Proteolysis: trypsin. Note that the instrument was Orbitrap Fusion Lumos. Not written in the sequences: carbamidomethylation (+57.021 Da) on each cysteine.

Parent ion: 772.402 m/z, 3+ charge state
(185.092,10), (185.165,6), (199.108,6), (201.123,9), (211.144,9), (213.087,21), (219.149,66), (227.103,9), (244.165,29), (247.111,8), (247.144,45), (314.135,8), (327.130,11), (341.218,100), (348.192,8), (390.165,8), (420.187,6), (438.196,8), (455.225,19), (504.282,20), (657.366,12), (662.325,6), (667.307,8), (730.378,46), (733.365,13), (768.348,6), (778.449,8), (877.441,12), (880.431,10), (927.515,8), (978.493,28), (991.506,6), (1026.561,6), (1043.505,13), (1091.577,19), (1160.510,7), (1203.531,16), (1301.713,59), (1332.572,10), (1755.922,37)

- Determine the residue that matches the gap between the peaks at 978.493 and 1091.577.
  The gap comes to 113.084. The residue that fits is leucine or isoleucine (L/I), residue mass 113.084.

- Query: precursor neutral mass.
  With 1.00728 as the proton mass, (m/z − 1.00728) × 3 = 2314.184 Da.

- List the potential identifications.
  FVTPDPDNKPLITFPEYPPK [high]

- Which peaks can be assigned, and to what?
  185.092  int. PD-CO
199.108  int. TP
201.123  int. VT
211.144  int. PL
213.087  int. PD
219.149  a2
227.103  int. PE
244.165  y2
247.144  b2
314.135  int. TPD
327.130  int. PDN
341.218  y3
348.192  b3
390.165  int. PEY
455.225  int. PDNK
504.282  y4
667.307  int. PDPDNK
730.378  y6
877.441  y7
978.493  y8
1091.577  y9
1301.713  y11
1755.922  y15

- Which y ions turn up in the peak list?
  y2, y3, y4, y6, y7, y8, y9, y11 and y15.

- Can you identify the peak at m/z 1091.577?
  Ion y9 is the peak at m/z 1091.577: the last 9 residues (ITFPEYPPK), charge 1+.